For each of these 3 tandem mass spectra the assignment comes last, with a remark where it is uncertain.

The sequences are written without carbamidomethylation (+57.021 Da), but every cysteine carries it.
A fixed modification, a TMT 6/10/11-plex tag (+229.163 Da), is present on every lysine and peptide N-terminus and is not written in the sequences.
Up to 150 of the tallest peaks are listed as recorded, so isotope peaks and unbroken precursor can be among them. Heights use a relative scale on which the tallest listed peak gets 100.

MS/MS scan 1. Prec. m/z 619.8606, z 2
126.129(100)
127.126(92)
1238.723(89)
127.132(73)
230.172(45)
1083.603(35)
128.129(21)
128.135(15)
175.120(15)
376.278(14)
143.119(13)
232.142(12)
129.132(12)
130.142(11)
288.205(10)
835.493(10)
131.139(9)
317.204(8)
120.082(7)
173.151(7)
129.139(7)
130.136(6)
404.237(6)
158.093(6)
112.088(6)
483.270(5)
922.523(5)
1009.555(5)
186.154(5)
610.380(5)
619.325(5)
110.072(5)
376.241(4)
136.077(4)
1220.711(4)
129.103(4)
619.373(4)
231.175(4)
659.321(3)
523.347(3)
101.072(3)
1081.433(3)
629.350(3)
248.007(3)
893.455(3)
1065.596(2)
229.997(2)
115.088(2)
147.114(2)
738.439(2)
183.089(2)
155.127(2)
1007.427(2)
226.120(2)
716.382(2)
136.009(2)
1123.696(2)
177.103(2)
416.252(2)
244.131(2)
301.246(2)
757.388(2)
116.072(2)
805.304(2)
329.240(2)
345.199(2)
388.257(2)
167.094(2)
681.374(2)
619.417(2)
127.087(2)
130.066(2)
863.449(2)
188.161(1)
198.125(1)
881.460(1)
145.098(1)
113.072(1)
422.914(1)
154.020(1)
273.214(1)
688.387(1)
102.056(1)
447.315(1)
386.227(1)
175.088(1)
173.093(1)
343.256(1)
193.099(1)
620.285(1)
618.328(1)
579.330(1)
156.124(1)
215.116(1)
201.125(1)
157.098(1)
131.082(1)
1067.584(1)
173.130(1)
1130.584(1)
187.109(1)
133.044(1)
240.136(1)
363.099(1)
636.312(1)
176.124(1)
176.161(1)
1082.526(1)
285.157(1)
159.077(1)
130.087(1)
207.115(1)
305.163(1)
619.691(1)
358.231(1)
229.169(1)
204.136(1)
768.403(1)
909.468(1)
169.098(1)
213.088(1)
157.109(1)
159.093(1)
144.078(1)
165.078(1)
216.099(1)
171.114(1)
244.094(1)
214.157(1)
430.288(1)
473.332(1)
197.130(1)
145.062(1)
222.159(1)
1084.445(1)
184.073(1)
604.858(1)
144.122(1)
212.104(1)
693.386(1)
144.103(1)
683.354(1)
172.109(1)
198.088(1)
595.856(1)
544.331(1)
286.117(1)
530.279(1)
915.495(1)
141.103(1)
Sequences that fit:
1. SSPQSFK - 90%
Molecular formula: C50[13C]8H93N11[15N]2O16; Explained intensity: 66%; Protein: Esterase (H16_A3166, Q0K6Y0); Protein positions: 10-16; Residues the ladder does not order: none
Annotation: Imm-Q (101.072), Imm-F (120.082), tag reporter (126.129), tag reporter (127.126), tag reporter (127.132), tag reporter (128.129), tag reporter (128.135), tag reporter (129.132), tag reporter (129.139), tag reporter (130.136), tag reporter (130.142), tag reporter (131.139), cleaved tag (230.172), cleaved tag iso1 (231.175), b1 (317.204), a2 (376.241), y1 (376.278), b2-H2O (386.227), b2 (404.237), y2 (523.347), y3 (610.380), b4 (629.350), a5 (688.387), b5 (716.382), y4 (738.439), y5 (835.493), b6 (863.449), y6 (922.523), prec (1238.723)

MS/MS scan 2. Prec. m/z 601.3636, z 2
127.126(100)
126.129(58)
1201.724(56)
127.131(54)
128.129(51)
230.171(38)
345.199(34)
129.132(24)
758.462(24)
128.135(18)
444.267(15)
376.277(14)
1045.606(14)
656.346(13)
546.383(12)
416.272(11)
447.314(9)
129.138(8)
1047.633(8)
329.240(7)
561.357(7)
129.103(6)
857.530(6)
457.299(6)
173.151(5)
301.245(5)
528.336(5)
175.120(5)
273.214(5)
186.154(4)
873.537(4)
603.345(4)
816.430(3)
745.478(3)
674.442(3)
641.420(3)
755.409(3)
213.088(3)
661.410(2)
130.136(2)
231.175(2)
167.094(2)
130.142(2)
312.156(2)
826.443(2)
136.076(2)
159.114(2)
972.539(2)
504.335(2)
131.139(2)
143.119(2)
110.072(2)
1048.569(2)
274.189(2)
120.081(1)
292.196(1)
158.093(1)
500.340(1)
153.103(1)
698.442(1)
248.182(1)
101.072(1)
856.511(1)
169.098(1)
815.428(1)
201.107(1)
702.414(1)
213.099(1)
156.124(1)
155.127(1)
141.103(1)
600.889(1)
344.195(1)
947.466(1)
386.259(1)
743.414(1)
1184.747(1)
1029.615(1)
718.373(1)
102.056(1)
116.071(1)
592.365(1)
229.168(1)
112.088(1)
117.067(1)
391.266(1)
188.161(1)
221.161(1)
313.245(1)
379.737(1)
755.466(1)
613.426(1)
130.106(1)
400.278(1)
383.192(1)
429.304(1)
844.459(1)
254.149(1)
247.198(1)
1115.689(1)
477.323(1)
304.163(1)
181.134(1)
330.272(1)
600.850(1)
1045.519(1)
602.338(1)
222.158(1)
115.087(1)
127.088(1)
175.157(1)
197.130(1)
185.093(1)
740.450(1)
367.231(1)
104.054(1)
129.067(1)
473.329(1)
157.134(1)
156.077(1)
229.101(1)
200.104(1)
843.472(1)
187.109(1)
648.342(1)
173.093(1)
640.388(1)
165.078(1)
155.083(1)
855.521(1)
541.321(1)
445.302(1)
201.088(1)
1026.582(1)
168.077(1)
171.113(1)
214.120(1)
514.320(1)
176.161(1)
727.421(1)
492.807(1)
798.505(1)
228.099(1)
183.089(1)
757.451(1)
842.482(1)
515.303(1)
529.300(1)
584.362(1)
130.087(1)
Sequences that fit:
1. DVPDVAK - 90%
Molecular formula: C48[13C]8H94N10[15N]2O16; Explained intensity: 76%; Protein: Citrate synthase (cisY, Q0K8G2); Protein positions: 426-432; Residues the ladder does not order: none
Annotation: tag reporter (126.129), tag reporter (127.126), tag reporter (127.131), tag reporter (128.129), tag reporter (128.135), tag reporter (129.132), tag reporter (129.138), tag reporter (130.136), tag reporter (130.142), tag reporter (131.139), cleaved tag (230.171), cleaved tag iso1 (231.175), int(VPD) (312.156), b1 (345.199), y1 (376.277), y5++ (379.737), int(PDVA) (383.192), a2 (416.272), y2-H2O (429.304), b2 (444.267), y2 (447.314), b3 (541.321), y3 (546.383), prec-H2O++ (592.365), b4 (656.346), y4 (661.410), a5 (727.421), y5-H2O (740.450), b5 (755.409), y5 (758.462), y6 (857.530), prec (1201.724)

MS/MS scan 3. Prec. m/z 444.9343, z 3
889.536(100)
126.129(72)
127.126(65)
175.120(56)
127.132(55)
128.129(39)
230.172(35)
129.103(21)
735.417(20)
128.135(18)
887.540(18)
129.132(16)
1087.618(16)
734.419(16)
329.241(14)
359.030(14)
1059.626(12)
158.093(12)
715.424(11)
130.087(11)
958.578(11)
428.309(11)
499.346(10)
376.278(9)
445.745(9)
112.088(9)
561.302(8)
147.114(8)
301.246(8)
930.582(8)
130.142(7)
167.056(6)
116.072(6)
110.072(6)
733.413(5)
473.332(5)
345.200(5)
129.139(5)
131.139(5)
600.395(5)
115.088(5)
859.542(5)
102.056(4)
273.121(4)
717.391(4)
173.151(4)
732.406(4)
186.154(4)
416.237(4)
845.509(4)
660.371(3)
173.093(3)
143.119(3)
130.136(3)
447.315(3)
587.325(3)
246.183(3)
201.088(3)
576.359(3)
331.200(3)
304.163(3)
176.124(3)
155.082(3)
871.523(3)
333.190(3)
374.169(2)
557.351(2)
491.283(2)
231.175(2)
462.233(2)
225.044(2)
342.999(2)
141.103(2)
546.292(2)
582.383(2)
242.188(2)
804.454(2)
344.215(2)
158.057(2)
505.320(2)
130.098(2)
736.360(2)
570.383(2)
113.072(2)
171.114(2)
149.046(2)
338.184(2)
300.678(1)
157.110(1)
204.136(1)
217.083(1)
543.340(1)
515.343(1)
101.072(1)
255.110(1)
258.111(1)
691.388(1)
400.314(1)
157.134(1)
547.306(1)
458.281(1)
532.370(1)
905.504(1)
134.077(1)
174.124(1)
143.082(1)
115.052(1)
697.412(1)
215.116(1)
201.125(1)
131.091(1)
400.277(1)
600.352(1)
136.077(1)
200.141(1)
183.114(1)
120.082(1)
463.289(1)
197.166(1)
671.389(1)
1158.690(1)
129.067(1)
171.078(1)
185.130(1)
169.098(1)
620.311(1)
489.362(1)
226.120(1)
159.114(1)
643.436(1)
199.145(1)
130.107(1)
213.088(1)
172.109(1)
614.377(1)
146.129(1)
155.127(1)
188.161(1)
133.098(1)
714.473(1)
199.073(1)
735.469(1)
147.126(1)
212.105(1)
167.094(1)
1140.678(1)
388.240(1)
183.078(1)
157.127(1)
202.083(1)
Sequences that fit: no reliable match

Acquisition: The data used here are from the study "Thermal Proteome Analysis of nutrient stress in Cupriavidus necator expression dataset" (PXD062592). The sample comes from Cupriavidus necator H16. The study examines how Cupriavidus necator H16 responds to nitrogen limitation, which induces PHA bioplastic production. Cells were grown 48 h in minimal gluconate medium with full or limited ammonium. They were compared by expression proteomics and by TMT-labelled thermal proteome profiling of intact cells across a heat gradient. The proteins underwent trypsin digestion. The instrument in this experiment was Q Exactive. Multiply charged fragments may be listed at their singly charged m/z, since the data were charge-deconvoluted.